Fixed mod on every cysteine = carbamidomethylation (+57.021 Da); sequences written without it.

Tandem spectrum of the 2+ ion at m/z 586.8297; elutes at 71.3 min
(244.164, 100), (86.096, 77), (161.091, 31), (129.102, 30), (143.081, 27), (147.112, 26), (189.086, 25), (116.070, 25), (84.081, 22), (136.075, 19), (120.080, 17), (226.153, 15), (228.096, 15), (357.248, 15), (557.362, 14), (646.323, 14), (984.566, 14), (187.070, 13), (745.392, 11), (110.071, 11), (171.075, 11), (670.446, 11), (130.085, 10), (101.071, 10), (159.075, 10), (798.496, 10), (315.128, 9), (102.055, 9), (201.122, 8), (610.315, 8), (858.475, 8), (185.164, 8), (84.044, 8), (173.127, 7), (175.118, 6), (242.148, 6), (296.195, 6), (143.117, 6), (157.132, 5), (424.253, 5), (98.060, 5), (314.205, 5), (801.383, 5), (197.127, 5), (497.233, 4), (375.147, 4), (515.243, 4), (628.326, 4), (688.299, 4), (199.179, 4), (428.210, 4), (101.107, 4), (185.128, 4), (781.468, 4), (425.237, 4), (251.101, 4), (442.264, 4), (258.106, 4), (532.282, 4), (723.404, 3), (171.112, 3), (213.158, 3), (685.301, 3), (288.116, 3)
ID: STGEQLSIIPK
Confidence: 99%
Calculated monoisotopic mass: 1171.6449 Da
Precursor error: -0.0 ppm
Bond coverage: 7 of 10
Neutral mass: 1171.645 Da
Stretches of unproven order: S1-T2, G3-E4, S7-I8
Explained peaks: 147.112 is y1 +K, 244.164 is y2 +P, 357.248 is y3 +I, 557.362 is y5 +SI, 670.446 is y6 +L, 798.496 is y7 +Q, 984.566 is y9 +GE, 189.086 is b2 +ST, 375.147 is b4 +GE, 129.102 is y1-H2O, 130.085 is y1-NH3, 226.153 is y2-H2O, 171.075 is b2-H2O, 228.096 is b3-H2O, 161.091 is a2, 159.075 is TG internal, 173.127 is LS-CO internal, 187.070 is GE internal, 201.122 is LS internal, 242.148 is QL internal, 258.106 is EQ internal, 288.116 is TGE internal, 296.195 is LSI-H2O internal, 314.205 is LSI internal, 315.128 is GEQ internal, 428.210 is GEQL internal, 442.264 is QLSI internal, 84.044 is E-H2O immonium, 84.081 is K-NH3 immonium, 86.096 is L/I immonium, 101.071 is Q immonium, 101.107 is K immonium, 102.055 is E immonium

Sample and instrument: The sample was digested using trypsin. The instrument was Q Exactive Plus, and the fragmentation method was HCD.